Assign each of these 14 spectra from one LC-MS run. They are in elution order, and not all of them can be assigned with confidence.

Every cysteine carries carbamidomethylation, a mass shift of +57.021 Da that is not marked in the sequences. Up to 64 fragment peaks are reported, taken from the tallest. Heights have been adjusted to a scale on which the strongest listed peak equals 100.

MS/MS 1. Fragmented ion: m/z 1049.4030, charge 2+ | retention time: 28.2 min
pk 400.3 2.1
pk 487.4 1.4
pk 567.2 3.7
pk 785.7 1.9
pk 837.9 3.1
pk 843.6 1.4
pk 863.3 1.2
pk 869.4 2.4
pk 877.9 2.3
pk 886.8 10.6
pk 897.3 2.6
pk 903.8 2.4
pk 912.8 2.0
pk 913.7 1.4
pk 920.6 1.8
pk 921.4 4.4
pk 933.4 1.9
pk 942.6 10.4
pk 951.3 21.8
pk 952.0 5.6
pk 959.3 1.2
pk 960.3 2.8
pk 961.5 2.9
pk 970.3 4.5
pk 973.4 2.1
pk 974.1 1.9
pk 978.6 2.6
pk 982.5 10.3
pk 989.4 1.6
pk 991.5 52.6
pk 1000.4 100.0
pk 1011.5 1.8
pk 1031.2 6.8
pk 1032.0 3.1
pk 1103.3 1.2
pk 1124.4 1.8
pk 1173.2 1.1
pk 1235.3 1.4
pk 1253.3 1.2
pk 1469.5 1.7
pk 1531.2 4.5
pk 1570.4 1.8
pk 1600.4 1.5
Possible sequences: {"SAS[Phospho]SDTSEELNSQDS[Phospho]PKR": "leaning, 65%", "SASS[Phospho]DTSEELNSQDS[Phospho]PKR": "doubtful, 20%", "SAS[Phospho]SDTSEELNS[Phospho]QDSPKR": "doubtful, 5%"}
Precursor neutral mass: 2096.791 Da
Peak annotations (best match):
y3 400.3
y4 567.2
y15-H3PO4++ 837.9
y15-H2O++ 877.9
y15++ 886.8
y7 897.3
y16-H3PO4++ 921.4
y16++ 970.3
b10-H3PO4 989.4
prec-H3PO4++ 1000.4
b11-H3PO4 1103.3
b15-H3PO4 1600.4

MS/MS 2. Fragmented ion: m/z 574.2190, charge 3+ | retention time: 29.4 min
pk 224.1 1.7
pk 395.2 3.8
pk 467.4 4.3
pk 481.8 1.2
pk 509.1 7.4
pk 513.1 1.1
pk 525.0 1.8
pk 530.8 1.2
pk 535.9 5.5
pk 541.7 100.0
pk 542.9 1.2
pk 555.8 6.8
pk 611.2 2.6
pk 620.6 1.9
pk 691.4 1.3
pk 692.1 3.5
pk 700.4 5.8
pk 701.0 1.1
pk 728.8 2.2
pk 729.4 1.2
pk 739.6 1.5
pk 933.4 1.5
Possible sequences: {"S[Phospho]PGCEPGS[Phospho]PRYEPK": "fairly confident, 95%"}
PTMs: phosphorylation on S1 and phosphorylation on S8 | Formula: C66H103N19O29P2S | Precursor neutral mass: 1719.635 Da
Peak annotations:
y6++ 395.2
y4 535.9
prec-H3PO4+++ 541.7
y9++ 555.8
y5 692.1
y11++ 700.4

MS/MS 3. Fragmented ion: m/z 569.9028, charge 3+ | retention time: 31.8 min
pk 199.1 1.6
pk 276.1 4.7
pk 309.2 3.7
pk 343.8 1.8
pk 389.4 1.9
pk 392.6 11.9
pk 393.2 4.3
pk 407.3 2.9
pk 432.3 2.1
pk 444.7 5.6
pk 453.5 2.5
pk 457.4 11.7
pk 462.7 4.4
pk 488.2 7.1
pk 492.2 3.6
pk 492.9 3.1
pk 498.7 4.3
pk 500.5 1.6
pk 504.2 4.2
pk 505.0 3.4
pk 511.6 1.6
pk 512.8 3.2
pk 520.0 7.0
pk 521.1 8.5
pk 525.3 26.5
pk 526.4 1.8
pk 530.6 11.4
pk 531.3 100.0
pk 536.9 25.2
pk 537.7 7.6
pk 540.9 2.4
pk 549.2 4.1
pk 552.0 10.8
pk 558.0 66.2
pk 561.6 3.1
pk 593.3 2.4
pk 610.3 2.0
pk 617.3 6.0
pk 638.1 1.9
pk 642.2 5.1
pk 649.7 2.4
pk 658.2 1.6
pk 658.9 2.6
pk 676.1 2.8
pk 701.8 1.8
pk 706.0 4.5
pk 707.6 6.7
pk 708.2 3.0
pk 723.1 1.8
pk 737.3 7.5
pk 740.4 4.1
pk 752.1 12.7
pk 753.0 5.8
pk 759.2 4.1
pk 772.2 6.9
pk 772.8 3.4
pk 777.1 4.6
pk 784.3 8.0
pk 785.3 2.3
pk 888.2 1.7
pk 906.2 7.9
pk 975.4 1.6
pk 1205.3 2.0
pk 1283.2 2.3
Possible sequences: {"EVKSS[Phospho]PSES[Phospho]PLMEK": "leaning, 70%", "EVKS[Phospho]SPSES[Phospho]PLMEK": "doubtful, 25%"}
Precursor neutral mass: 1706.687 Da
Peak annotations (best match):
y2 276.1
y5++ 309.2
y6++ 392.6
y3 407.3
y7++ 457.4
b8++ 462.7
y13-H2O+++ or y13-NH3+++ 521.1
y9++ 549.2
b6-H3PO4 610.3
y5 617.3
b11-H2O++ 642.2
b6 708.2
y12++ 740.4
y6 784.3
y6 13C 785.3

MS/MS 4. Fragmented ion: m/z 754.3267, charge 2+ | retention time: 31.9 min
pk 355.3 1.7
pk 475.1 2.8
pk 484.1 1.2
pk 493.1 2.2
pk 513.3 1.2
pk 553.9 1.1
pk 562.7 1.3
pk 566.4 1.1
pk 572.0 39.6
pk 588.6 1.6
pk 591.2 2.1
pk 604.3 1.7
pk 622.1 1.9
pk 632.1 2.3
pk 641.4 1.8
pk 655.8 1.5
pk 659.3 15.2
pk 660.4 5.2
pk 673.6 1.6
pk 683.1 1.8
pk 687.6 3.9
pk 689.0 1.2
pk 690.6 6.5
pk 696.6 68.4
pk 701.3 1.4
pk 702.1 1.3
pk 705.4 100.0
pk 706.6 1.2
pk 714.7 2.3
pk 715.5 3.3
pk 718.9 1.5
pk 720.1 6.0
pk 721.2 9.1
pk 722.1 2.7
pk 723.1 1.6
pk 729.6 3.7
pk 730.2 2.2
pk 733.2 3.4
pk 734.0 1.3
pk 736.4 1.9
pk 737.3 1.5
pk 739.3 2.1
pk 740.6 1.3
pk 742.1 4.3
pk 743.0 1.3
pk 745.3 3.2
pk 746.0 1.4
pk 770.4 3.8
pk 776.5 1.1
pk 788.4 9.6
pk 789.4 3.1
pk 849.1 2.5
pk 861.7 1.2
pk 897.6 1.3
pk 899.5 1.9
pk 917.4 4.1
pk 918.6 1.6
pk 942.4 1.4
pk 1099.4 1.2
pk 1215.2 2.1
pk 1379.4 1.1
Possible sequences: {"[Gln->pyro-Glu]-QSS[Phospho]PQEEPTWKK": "fairly confident, 85%", "[Gln->pyro-Glu]-QS[Phospho]SPQEEPTWKK": "doubtful, 10%"}
PTMs: cyclisation to pyroglutamate on the N-terminus and phosphorylation on S3 | Formula: C63H95N16O25P | Precursor neutral mass: 1506.639 Da
Peak annotations (best match):
b5-H3PO4 493.1
y9++ 572.0
b5 591.2
b6-H3PO4 622.1
y5 659.3
y5 13C 660.4
prec-H3PO4++ 705.4
b6 720.1
prec-H2O++ 745.3
y6-H2O 770.4
y6 788.4
y6 13C 789.4
b7 849.1
y7 917.4
y7 13C 918.6

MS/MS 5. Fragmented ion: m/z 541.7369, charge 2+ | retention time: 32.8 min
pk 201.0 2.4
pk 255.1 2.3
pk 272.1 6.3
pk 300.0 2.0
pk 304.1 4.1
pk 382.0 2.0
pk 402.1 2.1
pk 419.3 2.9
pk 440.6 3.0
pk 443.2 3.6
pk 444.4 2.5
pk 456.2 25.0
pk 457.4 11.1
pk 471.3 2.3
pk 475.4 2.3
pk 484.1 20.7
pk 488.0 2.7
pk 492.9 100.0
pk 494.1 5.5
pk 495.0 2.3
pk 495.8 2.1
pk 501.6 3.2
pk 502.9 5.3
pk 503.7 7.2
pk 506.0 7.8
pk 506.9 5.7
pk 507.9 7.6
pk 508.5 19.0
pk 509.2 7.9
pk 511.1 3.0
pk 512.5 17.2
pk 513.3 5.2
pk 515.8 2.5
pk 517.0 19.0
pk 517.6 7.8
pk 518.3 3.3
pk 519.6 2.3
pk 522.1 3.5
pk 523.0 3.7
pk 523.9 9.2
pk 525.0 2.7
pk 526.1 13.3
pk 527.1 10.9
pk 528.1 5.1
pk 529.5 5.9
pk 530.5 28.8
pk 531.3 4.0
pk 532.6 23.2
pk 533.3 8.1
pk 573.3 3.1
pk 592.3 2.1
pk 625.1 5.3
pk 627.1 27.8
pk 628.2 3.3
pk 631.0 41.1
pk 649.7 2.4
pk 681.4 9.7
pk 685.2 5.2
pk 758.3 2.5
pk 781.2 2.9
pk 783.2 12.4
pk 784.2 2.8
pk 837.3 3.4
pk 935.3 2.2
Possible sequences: {"WIRPQS[Phospho]SE": "tentative, 60%", "WIRPQSS[Phospho]E": "doubtful, 35%"}
Precursor neutral mass: 1081.459 Da
Peak annotations (best match):
a2 272.1
b2 300.0
y3-H3PO4 304.1
y3 402.1
b3 456.2
prec-H3PO4++ 492.9
prec-H2O++ 532.6
y5 627.1
y5 13C 628.2
b5 681.4
y6-H3PO4 685.2
y6 783.2
y6 13C 784.2
b7-H3PO4 837.3
b7 935.3

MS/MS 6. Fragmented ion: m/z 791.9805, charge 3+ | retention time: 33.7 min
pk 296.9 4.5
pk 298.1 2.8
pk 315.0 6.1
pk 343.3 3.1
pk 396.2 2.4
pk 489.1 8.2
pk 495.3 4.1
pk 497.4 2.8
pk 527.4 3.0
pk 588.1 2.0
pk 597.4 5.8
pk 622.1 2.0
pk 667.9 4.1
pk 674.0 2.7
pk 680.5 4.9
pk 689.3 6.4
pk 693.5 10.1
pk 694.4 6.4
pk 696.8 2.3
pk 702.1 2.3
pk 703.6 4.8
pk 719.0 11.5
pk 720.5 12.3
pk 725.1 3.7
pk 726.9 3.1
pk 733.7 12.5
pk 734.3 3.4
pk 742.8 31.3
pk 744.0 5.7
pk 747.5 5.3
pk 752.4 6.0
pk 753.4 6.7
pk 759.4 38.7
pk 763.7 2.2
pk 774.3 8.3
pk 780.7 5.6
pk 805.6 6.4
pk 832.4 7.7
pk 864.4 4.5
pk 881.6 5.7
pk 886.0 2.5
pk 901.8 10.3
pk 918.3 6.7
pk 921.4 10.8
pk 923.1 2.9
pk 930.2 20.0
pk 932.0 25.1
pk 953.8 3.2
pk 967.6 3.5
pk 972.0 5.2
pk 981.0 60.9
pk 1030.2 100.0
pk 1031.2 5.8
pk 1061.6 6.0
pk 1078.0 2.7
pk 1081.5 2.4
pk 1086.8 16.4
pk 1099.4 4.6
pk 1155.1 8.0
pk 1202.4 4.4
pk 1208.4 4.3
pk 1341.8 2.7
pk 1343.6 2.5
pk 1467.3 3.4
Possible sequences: {"NSLVTGGEDDRMSVNS[Phospho]GSSSS[Phospho]K": "doubtful, 10%", "NSLVTGGEDDRMSVNSGS[Phospho]SSS[Phospho]K": "doubtful, 10%", "NSLVTGGEDDRMSVNS[Phospho]GSSS[Phospho]SK": "doubtful, 10%", "NSLVTGGEDDRMSVNS[Phospho]GSS[Phospho]SSK": "doubtful, 5%"}
Precursor neutral mass: 2372.920 Da
Peak annotations (best match):
b4-H2O 396.2
y12++ 693.5
prec-H3PO4+++ 759.4
y17-H3PO4++ 881.6
y16++ 901.8
y17-H2O++ 921.4
y17++ 930.2
y18-H3PO4++ 932.0
y18++ 981.0
y19++ 1030.2
y20++ 1086.8
y10 1099.4

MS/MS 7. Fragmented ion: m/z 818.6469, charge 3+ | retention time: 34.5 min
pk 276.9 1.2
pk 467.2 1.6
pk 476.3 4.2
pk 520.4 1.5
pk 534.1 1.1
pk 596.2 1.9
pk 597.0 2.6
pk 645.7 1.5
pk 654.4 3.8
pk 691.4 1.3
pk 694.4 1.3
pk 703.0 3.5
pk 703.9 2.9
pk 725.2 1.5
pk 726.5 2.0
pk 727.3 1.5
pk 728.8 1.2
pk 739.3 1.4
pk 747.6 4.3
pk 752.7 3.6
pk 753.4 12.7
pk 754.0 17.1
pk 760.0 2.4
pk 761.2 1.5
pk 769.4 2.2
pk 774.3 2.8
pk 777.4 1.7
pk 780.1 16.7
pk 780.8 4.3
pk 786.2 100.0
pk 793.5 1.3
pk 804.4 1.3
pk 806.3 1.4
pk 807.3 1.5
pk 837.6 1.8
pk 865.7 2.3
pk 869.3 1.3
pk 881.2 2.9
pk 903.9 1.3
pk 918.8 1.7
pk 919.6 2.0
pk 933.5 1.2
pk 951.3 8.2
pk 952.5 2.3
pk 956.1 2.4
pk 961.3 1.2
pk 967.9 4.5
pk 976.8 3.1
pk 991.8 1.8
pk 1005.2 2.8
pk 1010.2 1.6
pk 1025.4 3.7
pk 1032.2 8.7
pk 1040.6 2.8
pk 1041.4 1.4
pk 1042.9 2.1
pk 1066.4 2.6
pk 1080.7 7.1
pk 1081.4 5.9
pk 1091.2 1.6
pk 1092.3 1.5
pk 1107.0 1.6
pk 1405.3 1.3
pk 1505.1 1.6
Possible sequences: {"LYQDTRGS[Phospho]YGS[Phospho]DPEEEEYR": "tentative, 50%", "LYQDTRGS[Phospho]Y[Phospho]GSDPEEEEYR": "doubtful, 15%", "LYQDT[Phospho]RGSYGS[Phospho]DPEEEEYR": "doubtful, 15%", "LYQDT[Phospho]RGS[Phospho]YGSDPEEEEYR": "doubtful, 5%"}
Precursor neutral mass: 2452.919 Da
Peak annotations (best match):
y7++ 476.3
y10-H3PO4++ 597.0
b12++ 752.7
prec-H3PO4+++ 786.2
b15-H3PO4++ 881.2
y7 951.3
y7 13C 952.5
y15++ 967.9
y16-H3PO4++ 976.8
y16++ 1025.4
y17-H3PO4++ 1040.6
y8 1066.4

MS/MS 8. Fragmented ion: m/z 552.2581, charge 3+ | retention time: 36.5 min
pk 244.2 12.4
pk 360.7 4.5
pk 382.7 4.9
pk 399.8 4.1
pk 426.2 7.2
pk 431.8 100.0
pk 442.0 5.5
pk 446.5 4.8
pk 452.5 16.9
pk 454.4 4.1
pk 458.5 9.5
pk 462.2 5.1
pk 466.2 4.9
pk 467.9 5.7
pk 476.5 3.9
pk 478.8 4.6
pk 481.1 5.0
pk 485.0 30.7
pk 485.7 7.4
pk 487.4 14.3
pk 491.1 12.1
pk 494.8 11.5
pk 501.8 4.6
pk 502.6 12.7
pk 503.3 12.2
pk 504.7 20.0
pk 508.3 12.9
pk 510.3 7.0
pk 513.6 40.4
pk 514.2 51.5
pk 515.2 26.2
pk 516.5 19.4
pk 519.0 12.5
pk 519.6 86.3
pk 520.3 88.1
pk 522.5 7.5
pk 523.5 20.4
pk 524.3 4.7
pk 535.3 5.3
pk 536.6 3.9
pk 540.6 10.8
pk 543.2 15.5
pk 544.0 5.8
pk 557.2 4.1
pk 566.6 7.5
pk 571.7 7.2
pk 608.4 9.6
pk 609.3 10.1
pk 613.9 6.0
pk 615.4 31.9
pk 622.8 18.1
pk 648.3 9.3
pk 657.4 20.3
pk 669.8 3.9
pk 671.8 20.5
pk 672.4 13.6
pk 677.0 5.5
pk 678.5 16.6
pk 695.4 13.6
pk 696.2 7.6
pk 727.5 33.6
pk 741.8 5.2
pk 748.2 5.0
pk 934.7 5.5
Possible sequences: {"SPQLSLS[Phospho]PRPTS[Phospho]PK": "tentative, 55%", "SPQLSLS[Phospho]PRPT[Phospho]SPK": "tentative, 45%"}
Precursor neutral mass: 1653.752 Da
Peak annotations (best match):
y2 244.2
y7-H3PO4++ 382.7
b4 426.2
y7++ 431.8
y8-H3PO4++ 466.2
y12+++ 491.1
prec-H3PO4+++ 519.6
y9++ 571.7
b6-H2O 608.4
y5 609.3
y10++ 615.4
b11++ or y11-H3PO4++ 622.8
b12-H3PO4++ 657.4
y11++ 671.8
b7-H3PO4 695.4
b7-H3PO4 13C 696.2

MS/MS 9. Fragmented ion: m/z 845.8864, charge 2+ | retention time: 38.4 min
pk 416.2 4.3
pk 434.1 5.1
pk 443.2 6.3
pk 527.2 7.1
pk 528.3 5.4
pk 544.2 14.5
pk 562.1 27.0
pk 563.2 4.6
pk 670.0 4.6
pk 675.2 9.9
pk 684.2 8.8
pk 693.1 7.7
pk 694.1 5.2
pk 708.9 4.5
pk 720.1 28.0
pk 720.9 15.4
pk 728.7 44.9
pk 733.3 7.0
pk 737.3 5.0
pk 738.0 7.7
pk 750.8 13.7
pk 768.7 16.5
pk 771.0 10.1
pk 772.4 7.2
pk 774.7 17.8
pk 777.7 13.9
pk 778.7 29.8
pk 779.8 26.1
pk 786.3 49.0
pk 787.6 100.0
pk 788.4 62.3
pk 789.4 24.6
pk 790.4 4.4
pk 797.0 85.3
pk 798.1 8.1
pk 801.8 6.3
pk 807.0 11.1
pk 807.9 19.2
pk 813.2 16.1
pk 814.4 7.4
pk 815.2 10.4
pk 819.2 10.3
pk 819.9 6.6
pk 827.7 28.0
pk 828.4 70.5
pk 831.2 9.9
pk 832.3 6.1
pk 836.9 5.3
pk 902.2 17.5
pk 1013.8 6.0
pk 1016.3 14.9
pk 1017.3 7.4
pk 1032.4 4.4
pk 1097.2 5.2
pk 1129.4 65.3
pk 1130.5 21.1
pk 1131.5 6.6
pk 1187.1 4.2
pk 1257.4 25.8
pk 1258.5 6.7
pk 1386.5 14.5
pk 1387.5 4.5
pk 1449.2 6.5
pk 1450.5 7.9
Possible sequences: {"LKSSTS[Phospho]FANIQENAT": "doubtful, 25%", "LKSS[Phospho]TSFANIQENAT": "doubtful, 25%", "LKS[Phospho]STSFANIQENAT": "doubtful, 25%", "LKSST[Phospho]SFANIQENAT": "doubtful, 20%"}
Precursor neutral mass: 1689.758 Da
Peak annotations (best match):
y4 434.1
y5-H2O 544.2
y5 562.1
y5 13C 563.2
y6 675.2
b6 684.2
b7-H3PO4 733.3
b14-H3PO4++ 737.3
b13++ 750.8
y7-NH3 772.4
b14++ 786.3
prec-H3PO4++ 797.0
b7-H2O 813.2
b7 831.2
b7 13C 832.3
prec-H2O++ 836.9
b8 902.2
b9 1016.3
b9 13C 1017.3
b10 1129.4
b10 13C 1130.5
b11 1257.4
b12 1386.5
b12 13C 1387.5

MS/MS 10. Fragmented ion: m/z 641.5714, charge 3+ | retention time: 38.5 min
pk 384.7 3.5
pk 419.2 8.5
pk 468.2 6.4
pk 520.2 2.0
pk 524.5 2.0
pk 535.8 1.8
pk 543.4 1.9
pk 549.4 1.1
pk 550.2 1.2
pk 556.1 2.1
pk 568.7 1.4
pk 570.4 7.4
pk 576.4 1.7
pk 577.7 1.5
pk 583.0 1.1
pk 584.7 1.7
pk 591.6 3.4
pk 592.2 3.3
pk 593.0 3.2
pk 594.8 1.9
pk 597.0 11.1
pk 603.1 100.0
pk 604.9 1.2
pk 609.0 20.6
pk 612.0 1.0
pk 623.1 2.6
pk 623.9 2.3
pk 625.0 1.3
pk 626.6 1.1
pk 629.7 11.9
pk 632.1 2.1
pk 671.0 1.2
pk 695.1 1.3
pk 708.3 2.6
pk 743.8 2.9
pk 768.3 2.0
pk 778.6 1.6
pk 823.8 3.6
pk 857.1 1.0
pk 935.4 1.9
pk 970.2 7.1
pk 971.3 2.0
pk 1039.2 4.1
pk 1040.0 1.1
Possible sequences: {"EFCADHDIS[Phospho]PDTS[Phospho]LR": "leaning, 65%", "EFCADHDIS[Phospho]PDT[Phospho]SLR": "doubtful, 30%"}
Precursor neutral mass: 1921.692 Da
Peak annotations (best match):
y6++ 384.7
y7-H3PO4++ or b3-H2O 419.2
y7++ 468.2
y8++ 524.5
y4 556.1
prec-H3PO4+++ 609.0
b5 623.1
y11++ 708.3
y12++ 743.8
y13++ 823.8

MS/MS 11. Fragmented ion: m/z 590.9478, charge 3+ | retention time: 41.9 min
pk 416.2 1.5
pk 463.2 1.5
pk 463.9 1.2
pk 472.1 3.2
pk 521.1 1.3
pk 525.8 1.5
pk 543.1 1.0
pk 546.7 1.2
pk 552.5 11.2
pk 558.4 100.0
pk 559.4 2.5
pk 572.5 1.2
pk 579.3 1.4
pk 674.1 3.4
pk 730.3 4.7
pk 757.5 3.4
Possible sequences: {"GSLS[Phospho]PRS[Phospho]PVSNLQLR": "leaning, 80%", "GS[Phospho]LSPRS[Phospho]PVSNLQLR": "doubtful, 10%"}
Precursor neutral mass: 1769.822 Da
Peak annotations (best match):
prec-H3PO4+++ 558.4
y11++ 674.1
y6 730.3
y12++ 757.5

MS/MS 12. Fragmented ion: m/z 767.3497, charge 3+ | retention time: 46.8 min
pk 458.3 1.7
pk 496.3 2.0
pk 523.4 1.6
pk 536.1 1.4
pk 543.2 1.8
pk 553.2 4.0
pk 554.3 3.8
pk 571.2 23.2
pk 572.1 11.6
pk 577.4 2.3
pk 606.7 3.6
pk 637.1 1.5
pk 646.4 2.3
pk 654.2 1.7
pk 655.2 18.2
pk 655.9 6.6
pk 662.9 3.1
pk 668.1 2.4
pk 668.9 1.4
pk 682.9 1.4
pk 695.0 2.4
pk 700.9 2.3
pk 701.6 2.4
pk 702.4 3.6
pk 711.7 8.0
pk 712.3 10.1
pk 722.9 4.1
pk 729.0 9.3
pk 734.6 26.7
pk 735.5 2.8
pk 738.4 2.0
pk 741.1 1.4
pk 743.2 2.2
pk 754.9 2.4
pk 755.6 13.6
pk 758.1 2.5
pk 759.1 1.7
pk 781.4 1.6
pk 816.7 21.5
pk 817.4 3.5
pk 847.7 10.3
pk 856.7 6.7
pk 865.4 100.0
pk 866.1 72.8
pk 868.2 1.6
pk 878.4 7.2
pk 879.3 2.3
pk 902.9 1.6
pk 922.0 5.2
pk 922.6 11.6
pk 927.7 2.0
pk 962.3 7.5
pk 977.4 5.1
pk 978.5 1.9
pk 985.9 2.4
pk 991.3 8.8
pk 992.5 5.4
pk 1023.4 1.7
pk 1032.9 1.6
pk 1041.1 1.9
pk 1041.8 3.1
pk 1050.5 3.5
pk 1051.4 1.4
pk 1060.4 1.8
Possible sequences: {"AEEQLPPLLS[Phospho]PPS[Phospho]PSTPHSR": "leaning, 80%", "AEEQLPPLLS[Phospho]PPSPST[Phospho]PHSR": "doubtful, 10%", "AEEQLPPLLS[Phospho]PPSPS[Phospho]TPHSR": "doubtful, 5%"}
Precursor neutral mass: 2299.027 Da
Peak annotations (best match):
y4 496.3
b5-H2O 553.2
b5 571.2
b5 13C 572.1
y11++ 655.2
y12-H3PO4++ 662.9
y12++ or b13-H3PO4++ 711.7
prec-H3PO4+++ 734.6
y14++ or y15-H3PO4++ 816.7
y15++ 865.4
b8 878.4
b8 13C 879.3
y16++ 922.0
y17++ 985.9
b9 991.3
b9 13C 992.5
y18++ 1050.5

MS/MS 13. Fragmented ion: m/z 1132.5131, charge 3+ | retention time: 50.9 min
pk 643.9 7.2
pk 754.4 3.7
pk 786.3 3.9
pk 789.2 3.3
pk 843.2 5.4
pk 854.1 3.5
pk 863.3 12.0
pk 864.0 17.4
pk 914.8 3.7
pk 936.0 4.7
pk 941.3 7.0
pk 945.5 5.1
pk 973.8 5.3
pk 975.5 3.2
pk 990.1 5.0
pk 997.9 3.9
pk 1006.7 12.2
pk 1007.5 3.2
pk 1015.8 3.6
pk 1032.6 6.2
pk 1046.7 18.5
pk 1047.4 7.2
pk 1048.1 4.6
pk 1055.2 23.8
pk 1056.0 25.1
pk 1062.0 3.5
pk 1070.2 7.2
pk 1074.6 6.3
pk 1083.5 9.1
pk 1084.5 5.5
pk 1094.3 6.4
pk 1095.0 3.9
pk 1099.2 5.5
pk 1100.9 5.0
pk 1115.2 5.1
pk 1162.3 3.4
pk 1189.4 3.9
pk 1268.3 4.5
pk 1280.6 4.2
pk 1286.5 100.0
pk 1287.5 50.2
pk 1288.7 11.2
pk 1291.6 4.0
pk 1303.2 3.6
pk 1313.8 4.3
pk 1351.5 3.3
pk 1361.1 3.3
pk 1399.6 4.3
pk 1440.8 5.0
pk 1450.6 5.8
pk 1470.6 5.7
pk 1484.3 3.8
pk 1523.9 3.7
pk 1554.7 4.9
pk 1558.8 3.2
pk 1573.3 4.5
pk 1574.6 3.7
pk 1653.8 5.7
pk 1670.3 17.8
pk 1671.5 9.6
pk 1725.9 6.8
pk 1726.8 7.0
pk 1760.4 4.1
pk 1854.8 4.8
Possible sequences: {"GYES[Phospho]PTLSKDYEGYPASAIPDVQEEDTVVR": "leaning, 65%", "GYESPTLS[Phospho]KDYEGYPASAIPDVQEEDTVVR": "doubtful, 15%", "GYESPT[Phospho]LSKDYEGYPASAIPDVQEEDTVVR": "doubtful, 10%"}
Precursor neutral mass: 3394.517 Da
Peak annotations (best match):
b13++ 754.4
y16++ 863.3
y8 975.5
b19-H3PO4++ 1006.7
b19-H2O++ 1046.7
b20-H3PO4++ 1055.2
y9 1074.6
b22-H3PO4++ 1162.3
y10 1189.4
y11 1286.5
y11 13C 1287.5
y12 1399.6
b12 1450.6
y13 1470.6
y27++ 1523.9
y16 1725.9
y16 13C 1726.8

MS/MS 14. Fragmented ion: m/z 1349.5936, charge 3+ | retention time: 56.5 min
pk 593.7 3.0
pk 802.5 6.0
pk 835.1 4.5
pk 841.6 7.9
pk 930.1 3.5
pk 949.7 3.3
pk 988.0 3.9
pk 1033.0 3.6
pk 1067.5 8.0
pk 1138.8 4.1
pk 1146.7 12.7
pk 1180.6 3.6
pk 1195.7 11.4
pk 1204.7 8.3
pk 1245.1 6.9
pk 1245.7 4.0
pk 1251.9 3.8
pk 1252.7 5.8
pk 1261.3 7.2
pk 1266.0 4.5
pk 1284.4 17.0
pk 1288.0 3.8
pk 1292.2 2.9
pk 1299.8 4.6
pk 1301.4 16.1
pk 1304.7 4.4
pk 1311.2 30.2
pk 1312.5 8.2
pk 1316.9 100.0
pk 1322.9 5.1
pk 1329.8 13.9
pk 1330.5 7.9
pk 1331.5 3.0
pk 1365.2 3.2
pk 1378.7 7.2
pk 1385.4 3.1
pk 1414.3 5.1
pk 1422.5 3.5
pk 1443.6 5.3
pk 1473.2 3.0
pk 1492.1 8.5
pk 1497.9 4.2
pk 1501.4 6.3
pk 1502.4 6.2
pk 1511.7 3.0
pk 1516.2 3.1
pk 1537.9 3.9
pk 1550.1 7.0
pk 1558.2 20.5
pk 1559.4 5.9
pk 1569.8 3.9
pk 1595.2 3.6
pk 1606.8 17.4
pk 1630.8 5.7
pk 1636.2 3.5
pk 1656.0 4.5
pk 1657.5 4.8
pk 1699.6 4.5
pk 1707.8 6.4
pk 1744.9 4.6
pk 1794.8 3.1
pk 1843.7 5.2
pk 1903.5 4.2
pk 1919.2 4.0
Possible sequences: {"MDTGEVSDIGSQGAPIVLS[Phospho]DS[Phospho]EEEEMIILEPEKNPK": "fairly confident, 90%"}
PTMs: phosphorylation on S19 and phosphorylation on S21 | Formula: C164H270N40O70P2S2 | Precursor neutral mass: 4045.759 Da
Peak annotations:
b8 835.1
y9 1067.5
y19-H3PO4++ 1146.7
y10 1180.6
y19++ 1195.7
y20++ 1245.1
y21-H3PO4++ 1252.7
y21++ or y22-H3PO4++ 1301.4
prec-H3PO4+++ 1316.9
b14-H2O 1330.5
y24-H3PO4++ 1365.2
y24++ 1414.3
y27-H3PO4++ 1501.4
y27++ 1550.1
y13 1569.8
y28++ 1606.8

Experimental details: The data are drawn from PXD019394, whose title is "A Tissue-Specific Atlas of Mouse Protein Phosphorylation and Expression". Organism of origin: Mus musculus. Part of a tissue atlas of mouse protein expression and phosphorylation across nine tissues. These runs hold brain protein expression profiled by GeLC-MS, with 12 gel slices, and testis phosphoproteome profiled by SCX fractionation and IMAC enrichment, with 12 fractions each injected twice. The sample: run type: fraction series; material: testis; extract: phosphopeptides, SCX-IMAC enrichment; fraction: 5. Cleaved with trypsin. Spectra were acquired by CID fragmentation; the instrument was LTQ Orbitrap. The fragment scans are low resolution (about ±0.5 m/z).